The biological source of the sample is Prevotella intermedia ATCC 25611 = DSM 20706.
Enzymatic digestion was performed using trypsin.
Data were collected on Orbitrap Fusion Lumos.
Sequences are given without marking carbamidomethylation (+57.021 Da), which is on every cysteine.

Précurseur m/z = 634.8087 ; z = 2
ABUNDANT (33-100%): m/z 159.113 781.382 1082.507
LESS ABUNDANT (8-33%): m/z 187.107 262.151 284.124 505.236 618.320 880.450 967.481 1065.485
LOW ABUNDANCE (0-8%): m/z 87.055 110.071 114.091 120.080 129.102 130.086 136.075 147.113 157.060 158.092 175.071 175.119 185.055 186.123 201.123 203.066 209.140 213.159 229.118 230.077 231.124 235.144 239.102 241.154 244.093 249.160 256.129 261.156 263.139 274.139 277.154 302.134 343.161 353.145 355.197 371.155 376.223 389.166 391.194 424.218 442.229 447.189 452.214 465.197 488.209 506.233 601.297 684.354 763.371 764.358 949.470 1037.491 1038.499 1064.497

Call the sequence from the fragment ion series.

The precursor sits at m/z 634.8087 with charge 2+, so the neutral mass is 1267.603 Da.

Reading the y ions from the C-terminus, with water plus a proton (19.018) as the start:
y1 175.119: +156.101 = R
y2 262.151: +87.032 = S
y3 391.194: +129.043 = E
y4 505.236: +114.042 = N
y5 618.320: +113.084 = L/I
y6 781.382: +163.062 = Y
y7 880.450: +99.068 = V
y8 967.481: +87.031 = S
y9 1082.507: +115.026 = a gap consistent with D
Mass difference, last y ion to MH+: 186.10 = maybe S + V; order not shown

b fragments, read from the N-terminus, starting with one proton (1.007):
b2 187.107: +186.100 = maybe S + V; order not shown
b3 302.134: +115.027 = a gap consistent with D
b4 389.166: +87.032 = S

That gives [gap 186.100][gap 115.027]SVYLNESR; these steps do not settle the rest. L stands for leucine or isoleucine, which have the same mass.

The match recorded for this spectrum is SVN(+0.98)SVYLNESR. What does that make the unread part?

Gap 186.100 -> SV (186.100)
Gap 115.027 -> N(+0.98) (115.027)
The whole peptide comes to 1267.604 Da, against 1267.603 measured.

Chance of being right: 0.99
Peak labels: 175.119 -> y1; 262.151 -> y2; 391.194 -> y3; 505.236 -> y4; 618.320 -> y5; 781.382 -> y6; 880.450 -> y7; 967.481 -> y8; 1082.507 -> y9; 187.107 -> b2; 302.134 -> b3; 389.166 -> b4; 158.092 -> y1-NH3; 488.209 -> y4-NH3; 601.297 -> y5-NH3; 763.371 -> y6-H2O; 764.358 -> y6-NH3; 949.470 -> y8-H2O; 1064.497 -> y9-H2O; 1065.485 -> y9-NH3; 284.124 -> b3-H2O; 371.155 -> b4-H2O; 159.113 -> a2; 274.139 -> a3; 175.071 -> internal N(+0.98)S-CO; 185.055 -> internal N(+0.98)S-H2O; 203.066 -> internal N(+0.98)S; 235.144 -> internal VY-CO; 244.093 -> internal NE; 249.160 -> internal YL-CO; 263.139 -> internal VY; 277.154 -> internal YL; 376.223 -> internal VYL; 465.197 -> internal N(+0.98)SVY; 87.055 -> N immonium; 136.075 -> Y immonium